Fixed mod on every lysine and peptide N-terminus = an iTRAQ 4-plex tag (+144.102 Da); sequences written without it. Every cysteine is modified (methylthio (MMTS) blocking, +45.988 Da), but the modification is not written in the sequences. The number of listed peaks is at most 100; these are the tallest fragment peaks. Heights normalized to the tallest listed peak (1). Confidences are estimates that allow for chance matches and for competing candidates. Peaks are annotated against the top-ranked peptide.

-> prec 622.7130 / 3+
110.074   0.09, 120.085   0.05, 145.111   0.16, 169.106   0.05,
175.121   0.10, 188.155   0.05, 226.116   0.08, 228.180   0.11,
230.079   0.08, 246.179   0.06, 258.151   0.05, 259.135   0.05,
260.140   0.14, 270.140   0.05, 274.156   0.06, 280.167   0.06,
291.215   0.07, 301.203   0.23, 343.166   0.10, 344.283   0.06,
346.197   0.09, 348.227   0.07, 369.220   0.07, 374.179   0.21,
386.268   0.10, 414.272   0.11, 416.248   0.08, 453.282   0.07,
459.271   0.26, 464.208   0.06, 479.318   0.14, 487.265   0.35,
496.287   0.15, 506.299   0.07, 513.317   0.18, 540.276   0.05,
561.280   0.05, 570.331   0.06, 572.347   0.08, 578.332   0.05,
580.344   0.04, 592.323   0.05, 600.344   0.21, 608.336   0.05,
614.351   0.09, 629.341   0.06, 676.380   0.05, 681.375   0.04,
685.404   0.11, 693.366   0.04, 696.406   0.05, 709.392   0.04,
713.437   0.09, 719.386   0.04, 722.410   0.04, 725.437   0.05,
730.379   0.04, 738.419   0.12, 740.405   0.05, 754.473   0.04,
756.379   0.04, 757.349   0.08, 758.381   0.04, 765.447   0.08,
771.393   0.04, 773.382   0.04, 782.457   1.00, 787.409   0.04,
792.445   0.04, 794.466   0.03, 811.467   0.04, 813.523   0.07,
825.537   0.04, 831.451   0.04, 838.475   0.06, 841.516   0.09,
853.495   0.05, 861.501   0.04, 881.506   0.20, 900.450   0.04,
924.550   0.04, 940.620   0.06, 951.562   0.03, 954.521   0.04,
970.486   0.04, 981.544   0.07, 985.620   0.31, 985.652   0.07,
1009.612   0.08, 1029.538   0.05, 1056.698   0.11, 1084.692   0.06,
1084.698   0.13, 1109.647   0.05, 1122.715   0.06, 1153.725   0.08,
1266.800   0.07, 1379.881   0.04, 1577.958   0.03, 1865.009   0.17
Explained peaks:
mz,ion
145.111,intact tag
175.121,y1
260.140,b1
374.179,b2
459.271,a3
487.265,b3
496.287,y5-NH3
513.317,y5
600.344,b4
614.351,y6
685.404,y7
696.406,b5-NH3
713.437,b5
782.457,y8
881.506,y9
985.620,b6
1056.698,a7
1084.698,b7
1153.725,y10
1266.800,y11
1379.881,y12
Likeliest peptide: DNLLIKVPATPAGIR
Confidence: very strong, 99%
Calculated mass: 1865.1342 Da
Precursor mass error: -9.1 ppm
Matched intensity: 45%
Source protein: Transaldolase (tal, A0A2W1K779)
Order not fixed by the main ion series: P11-I14

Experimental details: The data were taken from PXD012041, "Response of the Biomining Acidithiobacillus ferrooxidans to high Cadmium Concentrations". The material is from Acidithiobacillus ferrooxidans ATCC 53993. Recorded for this sample: strain: ATCC 53993; material: cells; itraq mix: control (114), adapted to 100 mM CdSO4 (115), 60 min shock in 75 mM CdSO4 (116). Proteolytic enzyme: trypsin. Instrument for these spectra: TripleTOF 5600.